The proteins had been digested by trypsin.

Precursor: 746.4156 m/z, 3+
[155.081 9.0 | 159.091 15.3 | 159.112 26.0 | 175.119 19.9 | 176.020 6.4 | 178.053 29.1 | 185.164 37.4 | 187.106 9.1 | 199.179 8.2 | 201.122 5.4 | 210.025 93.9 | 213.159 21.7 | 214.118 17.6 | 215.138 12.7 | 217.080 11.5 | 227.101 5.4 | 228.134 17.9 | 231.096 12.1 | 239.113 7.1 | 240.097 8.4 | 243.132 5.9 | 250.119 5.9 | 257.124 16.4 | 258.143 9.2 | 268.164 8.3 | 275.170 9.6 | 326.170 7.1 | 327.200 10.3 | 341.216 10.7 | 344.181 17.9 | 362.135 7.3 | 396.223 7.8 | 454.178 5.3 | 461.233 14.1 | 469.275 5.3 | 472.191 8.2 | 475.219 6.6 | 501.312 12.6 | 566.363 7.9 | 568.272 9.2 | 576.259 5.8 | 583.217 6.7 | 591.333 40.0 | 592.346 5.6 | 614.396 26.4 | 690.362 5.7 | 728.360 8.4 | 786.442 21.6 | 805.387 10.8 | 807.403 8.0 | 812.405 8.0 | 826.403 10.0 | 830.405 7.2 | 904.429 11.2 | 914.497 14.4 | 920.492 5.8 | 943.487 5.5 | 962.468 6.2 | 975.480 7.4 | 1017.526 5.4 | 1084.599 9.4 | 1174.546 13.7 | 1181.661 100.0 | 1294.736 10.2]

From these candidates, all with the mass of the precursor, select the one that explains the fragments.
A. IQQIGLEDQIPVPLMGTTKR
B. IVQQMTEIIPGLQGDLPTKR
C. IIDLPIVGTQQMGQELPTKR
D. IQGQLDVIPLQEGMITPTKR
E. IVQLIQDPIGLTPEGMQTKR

Answer: B (IVQQMTEIIPGLQGDLPTKR). b and y ions with a match: 1 for A, 14 for B, 3 for C, 2 for D and 3 for E.

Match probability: 99%
Peaks accounted for:
* 175.119 = y1
* 185.164 = a2
* 213.159 = b2
* 268.164 = IPG internal
* 326.170 = DLP internal
* 327.200 = PTK internal
* 341.216 = b3
* 344.181 = TEI internal
* 362.135 = MTE internal
* 396.223 = PGLQ internal
* 469.275 = b4
* 475.219 = MTEI internal
* 501.312 = y4
* 568.272 = PGLQGD internal
* 591.333 = y11^2+
* 614.396 = y5
* 786.442 = y7
* 830.405 = b7
* 914.497 = y8
* 943.487 = b8
* 1084.599 = y10
* 1181.661 = y11
* 1294.736 = y12